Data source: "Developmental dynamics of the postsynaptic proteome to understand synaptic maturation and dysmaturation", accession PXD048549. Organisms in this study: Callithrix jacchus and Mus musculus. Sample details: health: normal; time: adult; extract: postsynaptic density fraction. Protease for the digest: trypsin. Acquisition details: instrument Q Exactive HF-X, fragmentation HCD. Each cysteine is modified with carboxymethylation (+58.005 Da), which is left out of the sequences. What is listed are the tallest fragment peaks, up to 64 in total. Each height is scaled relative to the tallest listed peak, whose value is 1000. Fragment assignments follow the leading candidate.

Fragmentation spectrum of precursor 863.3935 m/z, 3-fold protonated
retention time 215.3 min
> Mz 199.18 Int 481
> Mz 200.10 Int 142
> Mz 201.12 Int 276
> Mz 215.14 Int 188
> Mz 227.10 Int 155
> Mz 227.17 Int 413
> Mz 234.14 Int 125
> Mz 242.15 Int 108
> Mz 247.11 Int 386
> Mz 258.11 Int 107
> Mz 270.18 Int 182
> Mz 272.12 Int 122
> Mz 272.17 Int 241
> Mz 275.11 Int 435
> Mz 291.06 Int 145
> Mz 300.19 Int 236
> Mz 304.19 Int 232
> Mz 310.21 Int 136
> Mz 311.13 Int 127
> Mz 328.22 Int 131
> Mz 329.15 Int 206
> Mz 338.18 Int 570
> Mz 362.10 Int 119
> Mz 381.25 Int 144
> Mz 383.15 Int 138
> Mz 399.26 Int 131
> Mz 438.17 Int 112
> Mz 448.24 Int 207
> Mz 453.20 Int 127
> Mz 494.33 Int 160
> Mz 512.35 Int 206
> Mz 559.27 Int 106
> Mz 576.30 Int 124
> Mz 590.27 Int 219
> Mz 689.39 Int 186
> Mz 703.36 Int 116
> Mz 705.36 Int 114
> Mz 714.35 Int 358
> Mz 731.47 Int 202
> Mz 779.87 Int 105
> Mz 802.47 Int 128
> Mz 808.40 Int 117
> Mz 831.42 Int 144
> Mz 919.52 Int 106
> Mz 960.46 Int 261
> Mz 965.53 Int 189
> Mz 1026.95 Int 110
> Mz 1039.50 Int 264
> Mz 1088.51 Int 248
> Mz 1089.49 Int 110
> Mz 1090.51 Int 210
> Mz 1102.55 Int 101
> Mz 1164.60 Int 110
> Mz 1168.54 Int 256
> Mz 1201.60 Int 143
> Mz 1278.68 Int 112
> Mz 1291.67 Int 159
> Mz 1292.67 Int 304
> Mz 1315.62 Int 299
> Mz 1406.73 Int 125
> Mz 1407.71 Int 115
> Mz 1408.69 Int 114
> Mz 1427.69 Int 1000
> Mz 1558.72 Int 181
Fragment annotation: 338.18 is y(2) +YR, 453.20 is y(3) +D, 590.27 is y(4) +H, 703.36 is y(5) +I, 831.42 is y(6) +Q, 960.46 is y(7) +E, 1088.51 is y(8) +Q, 1201.60 is y(9) +I, 1427.69 is y(11) +PE, 714.35 is y(11)^2, 1558.72 is y(12) +M, 779.87 is y(12)^2, 270.18 is b(3) +GVL, 272.12 is internal EAA, 311.13 is internal EAQ-18, 329.15 is internal EAQ, 362.10 is internal CEA
Leading candidate: GVLCEAQEAAMPEIQEQIHDYR (prob. 99%)
Modified residues: only the fixed ones
Calculated mass: 2587.1683 Da
Intensity explained: 33%
Bonds covered: 11 of 21
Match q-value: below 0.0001
Taxon: Callithrix jacchus
Measured neutral mass: 2587.159 Da
Order not shown by the fragments: G1-L3, C4-A10, P12-E13, Y21-R22